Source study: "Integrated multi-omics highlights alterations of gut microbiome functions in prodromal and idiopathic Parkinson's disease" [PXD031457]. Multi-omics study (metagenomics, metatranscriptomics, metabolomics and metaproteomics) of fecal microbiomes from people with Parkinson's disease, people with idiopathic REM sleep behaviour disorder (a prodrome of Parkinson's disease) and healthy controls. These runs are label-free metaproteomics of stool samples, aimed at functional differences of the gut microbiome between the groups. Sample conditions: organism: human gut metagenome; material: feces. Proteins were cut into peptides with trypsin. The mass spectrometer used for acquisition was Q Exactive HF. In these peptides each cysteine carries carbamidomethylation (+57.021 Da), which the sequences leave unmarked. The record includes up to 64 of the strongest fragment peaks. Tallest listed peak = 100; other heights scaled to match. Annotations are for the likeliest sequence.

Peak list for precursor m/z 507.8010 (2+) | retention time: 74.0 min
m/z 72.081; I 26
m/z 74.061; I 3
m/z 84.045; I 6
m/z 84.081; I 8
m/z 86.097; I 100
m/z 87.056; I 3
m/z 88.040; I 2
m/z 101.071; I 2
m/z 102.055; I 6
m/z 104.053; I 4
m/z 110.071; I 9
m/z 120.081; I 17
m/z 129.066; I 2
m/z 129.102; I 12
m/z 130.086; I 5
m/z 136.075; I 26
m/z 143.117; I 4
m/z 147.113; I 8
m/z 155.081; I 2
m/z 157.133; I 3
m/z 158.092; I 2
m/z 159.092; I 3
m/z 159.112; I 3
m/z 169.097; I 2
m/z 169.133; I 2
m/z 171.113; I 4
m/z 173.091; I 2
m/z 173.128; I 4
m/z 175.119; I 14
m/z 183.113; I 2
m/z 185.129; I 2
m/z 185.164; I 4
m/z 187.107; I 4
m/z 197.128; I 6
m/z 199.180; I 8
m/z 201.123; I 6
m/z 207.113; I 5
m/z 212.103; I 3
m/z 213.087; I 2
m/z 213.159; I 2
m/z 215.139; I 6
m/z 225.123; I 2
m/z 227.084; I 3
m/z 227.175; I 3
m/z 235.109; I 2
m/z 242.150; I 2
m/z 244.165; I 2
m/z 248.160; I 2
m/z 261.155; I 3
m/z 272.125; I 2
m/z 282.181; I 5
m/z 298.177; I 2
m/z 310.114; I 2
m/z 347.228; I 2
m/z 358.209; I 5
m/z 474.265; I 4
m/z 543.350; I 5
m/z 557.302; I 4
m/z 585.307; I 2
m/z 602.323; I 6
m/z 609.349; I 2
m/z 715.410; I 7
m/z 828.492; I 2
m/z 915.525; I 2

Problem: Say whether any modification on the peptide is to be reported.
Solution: None.

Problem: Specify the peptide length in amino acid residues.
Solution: The peptide is 9 residues long.

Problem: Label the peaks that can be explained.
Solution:
72.081	V immonium
84.045	Q-NH3 immonium
86.097	L/I immonium
88.040	D immonium
101.071	Q immonium
157.133	int(AI-CO)
158.092	y1-NH3+
159.112	a2+
169.097	b2-H2O+
173.128	int(SI-CO)
175.119	y1+
183.113	int(SI-H2O)
185.129	int(AI)
187.107	b2+
199.180	int(II-CO)
201.123	int(SI)
227.175	int(II)
242.150	int(IQ)
282.181	b3-H2O+
358.209	y6++
474.265	y4+
585.307	y5-NH3+
602.323	y5+
715.410	y6+
828.492	y7+
915.525	y8+

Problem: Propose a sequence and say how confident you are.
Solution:
- VSIIQAIDR | 0.99

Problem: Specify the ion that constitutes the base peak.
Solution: m/z: 86.097 | Ion: L/I immonium | Description: the immonium ion of leucine or isoleucine

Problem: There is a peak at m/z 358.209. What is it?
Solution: Peak m/z 358.209 -> y6++: the last 6 residues (IQAIDR), charge 2+.